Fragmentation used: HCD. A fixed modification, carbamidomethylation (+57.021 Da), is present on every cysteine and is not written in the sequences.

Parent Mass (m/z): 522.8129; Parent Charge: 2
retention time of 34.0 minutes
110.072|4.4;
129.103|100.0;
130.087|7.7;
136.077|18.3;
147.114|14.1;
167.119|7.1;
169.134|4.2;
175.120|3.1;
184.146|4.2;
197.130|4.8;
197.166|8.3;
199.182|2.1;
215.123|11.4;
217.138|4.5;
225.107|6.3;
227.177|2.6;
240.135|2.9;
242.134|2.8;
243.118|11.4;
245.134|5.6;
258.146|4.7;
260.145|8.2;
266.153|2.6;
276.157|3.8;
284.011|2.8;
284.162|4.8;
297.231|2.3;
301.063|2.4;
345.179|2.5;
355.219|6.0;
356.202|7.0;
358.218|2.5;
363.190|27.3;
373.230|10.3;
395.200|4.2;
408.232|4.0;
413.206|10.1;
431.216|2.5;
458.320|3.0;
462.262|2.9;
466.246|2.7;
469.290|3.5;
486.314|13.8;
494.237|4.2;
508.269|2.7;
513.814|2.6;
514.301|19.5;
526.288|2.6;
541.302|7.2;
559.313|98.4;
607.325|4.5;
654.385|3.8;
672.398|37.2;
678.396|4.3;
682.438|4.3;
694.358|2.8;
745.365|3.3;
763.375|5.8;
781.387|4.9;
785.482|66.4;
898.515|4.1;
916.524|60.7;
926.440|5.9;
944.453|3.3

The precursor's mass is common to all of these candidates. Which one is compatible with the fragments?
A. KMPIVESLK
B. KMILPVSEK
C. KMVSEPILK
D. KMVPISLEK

B, KMILPVSEK. Totals of matched b and y ions: 5 for A, 13 for B, 5 for C and 6 for D.

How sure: near certain
Fragment matches:
- 129.103: y1-H2O
- 559.313: y5
- 785.482: y7
- 916.524: y8
- 672.398: y6
- 363.190: y3
- 514.301: precursor-NH3²⁺
- 147.114: y1
- 486.314: b4
- 243.118: b2-NH3
- 373.230: b3
- 413.206: internal PVSE
- 260.145: b2
- 130.087: y1-NH3
- 541.302: y5-H2O
- 356.202: b3-NH3
- 355.219: b3-H2O
- 245.134: internal MI
- 197.130: internal PV
- 284.162: internal PVS
- 258.146: y2-H2O
- 217.138: internal MI-CO
- 682.438: b6
- 169.134: internal PV-CO
- 898.515: b8
- 276.157: y2
- 654.385: y6-H2O
- 469.290: b4-NH3
- 458.320: a4
- 462.262: y4
- 242.134: b2-H2O
- 266.153: internal PVS-H2O
- 227.177: internal IL
- 358.218: internal MIL
- 345.179: y3-H2O
- 199.182: internal IL-CO